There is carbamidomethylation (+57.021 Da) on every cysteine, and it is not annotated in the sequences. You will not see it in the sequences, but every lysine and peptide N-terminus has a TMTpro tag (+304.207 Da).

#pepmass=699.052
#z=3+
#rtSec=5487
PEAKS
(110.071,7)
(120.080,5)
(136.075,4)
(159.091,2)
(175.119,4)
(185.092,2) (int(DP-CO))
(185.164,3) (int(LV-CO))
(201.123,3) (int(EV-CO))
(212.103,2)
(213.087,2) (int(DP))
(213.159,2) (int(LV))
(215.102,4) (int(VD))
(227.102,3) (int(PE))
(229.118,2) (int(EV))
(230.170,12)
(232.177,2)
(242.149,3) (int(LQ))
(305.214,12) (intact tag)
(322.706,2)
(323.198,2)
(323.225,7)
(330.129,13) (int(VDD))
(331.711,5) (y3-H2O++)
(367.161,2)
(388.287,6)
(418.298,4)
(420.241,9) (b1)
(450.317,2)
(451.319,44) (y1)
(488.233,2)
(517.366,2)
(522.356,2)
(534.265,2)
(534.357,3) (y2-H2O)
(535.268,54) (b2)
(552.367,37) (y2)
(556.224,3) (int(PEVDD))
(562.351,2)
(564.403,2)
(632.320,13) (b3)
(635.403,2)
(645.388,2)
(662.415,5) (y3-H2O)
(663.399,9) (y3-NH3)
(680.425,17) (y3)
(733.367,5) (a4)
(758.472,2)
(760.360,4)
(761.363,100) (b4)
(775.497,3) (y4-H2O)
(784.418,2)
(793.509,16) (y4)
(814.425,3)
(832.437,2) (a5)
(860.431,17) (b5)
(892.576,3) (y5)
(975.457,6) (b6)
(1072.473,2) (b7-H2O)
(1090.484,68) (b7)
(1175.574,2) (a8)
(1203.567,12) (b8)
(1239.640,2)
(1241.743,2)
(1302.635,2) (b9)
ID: DDPEVDDLVLQTK
Confidence in the match: very high
Close rivals: none close
Modifications: only the fixed ones
Formula: C79[13C]14H153N17[15N]4O32
Monoisotopic mass: 2094.1342 Da
From protein: Tyrosine-protein kinase BAZ1B (Baz1b, Q9Z277)
Location: 1319-1331
Protein's organism: Mus musculus
Observed mass: 2094.134 Da
Residues whose order the peaks leave open: none

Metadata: The sample was obtained from Mus musculus. Sample details: material: chondrocytes; extract: total protein (unenriched); fraction: 01. Cleavage enzyme: trypsin. Acquisition was done on Orbitrap Fusion Lumos.